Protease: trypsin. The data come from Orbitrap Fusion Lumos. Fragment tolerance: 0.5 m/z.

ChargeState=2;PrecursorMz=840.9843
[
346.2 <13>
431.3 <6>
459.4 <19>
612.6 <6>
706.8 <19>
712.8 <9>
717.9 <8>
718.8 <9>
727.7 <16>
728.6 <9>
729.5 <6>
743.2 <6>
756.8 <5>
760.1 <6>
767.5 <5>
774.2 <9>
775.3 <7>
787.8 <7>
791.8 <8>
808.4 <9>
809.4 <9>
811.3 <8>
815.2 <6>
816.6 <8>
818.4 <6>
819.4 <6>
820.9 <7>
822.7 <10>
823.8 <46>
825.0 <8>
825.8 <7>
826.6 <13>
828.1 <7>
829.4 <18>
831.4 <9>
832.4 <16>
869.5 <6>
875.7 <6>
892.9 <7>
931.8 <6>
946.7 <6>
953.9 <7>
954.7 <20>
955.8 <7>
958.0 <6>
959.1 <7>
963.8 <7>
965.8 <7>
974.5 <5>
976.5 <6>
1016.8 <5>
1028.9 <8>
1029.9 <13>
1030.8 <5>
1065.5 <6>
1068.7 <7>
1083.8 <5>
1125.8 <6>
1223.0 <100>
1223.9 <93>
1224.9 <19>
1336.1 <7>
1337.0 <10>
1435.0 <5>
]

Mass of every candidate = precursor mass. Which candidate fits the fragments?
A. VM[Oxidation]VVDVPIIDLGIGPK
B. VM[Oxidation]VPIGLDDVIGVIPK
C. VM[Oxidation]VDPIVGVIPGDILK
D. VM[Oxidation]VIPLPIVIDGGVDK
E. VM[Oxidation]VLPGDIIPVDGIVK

Option E. Matched b and y ions by option: 7 for A, 8 for B, 5 for C, 8 for D and 12 for E.

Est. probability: 0.99
Fragment annotation: y12 (1223.0) | y12 iso1 (1223.9) | b8-H2O or y8-NH3 (823.8) | b9 (954.7) | b4 (459.4) | precursor-H2O++ (832.4) | y7 (727.7) | b3 (346.2) | y8-H2O (822.7) | y15++ (791.8) | b9 iso1 (955.8) | y13 (1336.1) | y9 (953.9) | y10 (1068.7) | a4 (431.3) | y11 (1125.8) | y14 (1435.0)